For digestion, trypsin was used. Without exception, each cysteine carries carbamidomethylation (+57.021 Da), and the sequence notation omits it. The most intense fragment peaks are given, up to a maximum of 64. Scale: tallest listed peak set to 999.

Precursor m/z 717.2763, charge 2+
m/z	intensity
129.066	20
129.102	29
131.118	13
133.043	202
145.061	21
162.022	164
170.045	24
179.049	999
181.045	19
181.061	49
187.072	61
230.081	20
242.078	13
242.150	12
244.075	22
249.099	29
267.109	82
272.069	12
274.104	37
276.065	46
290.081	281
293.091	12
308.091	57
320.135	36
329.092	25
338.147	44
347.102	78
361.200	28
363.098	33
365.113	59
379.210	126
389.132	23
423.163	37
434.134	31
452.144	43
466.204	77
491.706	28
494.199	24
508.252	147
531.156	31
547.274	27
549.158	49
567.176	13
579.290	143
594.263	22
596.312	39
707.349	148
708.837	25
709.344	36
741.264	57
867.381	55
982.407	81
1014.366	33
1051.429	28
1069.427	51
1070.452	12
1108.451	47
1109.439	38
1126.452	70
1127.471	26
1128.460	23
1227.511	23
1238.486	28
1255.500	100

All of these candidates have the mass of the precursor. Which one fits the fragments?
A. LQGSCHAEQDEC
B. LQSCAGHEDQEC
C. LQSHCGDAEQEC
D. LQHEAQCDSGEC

D fits best.

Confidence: 99%
Fragment assignments:
133.043  imm C(cam)
145.061  int SG
179.049  y1
187.072  int GE
242.150  b2
249.099  int HE-H2O
267.109  int HE
274.104  int SGE
276.065  int CD
290.081  y2-H2O
308.091  y2
320.135  int HEA-H2O
338.147  int HEA
347.102  y3-H2O
361.200  b3-H2O
363.098  int CDS
365.113  y3
379.210  b3
389.132  int DSGE
434.134  y4-H2O
452.144  y4
466.204  int QHEA
491.706  b8++
508.252  b4
549.158  y5-H2O
567.176  y5
579.290  b5
707.349  b6
867.381  b7
982.407  b8
1051.429  b9-H2O
1108.451  b10-H2O
1109.439  b10-NH3
1126.452  b10
1227.511  a11
1238.486  b11-NH3
1255.500  b11